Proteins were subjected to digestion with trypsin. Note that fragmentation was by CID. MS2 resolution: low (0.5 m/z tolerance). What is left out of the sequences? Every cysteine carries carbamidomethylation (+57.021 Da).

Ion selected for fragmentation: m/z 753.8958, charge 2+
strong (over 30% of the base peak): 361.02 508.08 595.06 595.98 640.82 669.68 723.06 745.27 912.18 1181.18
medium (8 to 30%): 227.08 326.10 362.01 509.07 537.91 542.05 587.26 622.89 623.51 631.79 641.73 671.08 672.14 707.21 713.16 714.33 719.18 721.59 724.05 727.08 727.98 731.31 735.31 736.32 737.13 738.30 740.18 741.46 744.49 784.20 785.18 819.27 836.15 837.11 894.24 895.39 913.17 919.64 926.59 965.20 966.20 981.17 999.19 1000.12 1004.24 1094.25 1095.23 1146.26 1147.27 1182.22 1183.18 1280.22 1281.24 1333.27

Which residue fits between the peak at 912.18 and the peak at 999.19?
The two peaks differ by 87.01; this matches serine (S), residue mass 87.03.

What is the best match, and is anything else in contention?
LLVSEELQSFGER
Chance of being right: 99%

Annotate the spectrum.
[(326.10, "b3+"), (361.02, "y3+"), (362.01, "y3+ 13C"), (508.08, "y4+"), (509.07, "y4+ 13C"), (542.05, "b5+"), (595.06, "y5+"), (595.98, "y5+ 13C"), (640.82, "y11++"), (671.08, "b6+"), (672.14, "b6+ 13C"), (723.06, "y6+"), (724.05, "y6+ 13C"), (744.49, "prec-H2O++"), (784.20, "b7+"), (785.18, "b7+ 13C"), (836.15, "y7+"), (837.11, "y7+ 13C"), (894.24, "b8-H2O+"), (912.18, "b8+"), (913.17, "b8+ 13C"), (965.20, "y8+"), (966.20, "y8+ 13C"), (999.19, "b9+"), (1094.25, "y9+"), (1146.26, "b10+"), (1147.27, "b10+ 13C"), (1181.18, "y10+"), (1182.22, "y10+ 13C"), (1280.22, "y11+"), (1281.24, "y11+ 13C")]

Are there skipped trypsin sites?
None present.

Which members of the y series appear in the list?
y3, y4, y5, y6, y7, y8, y9, y10 and y11.

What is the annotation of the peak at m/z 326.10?
m/z 326.10 is labelled b3+, which refers to the first 3 residues (LLV), charge 1+.

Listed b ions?
b3, b5, b6, b7, b8, b9 and b10.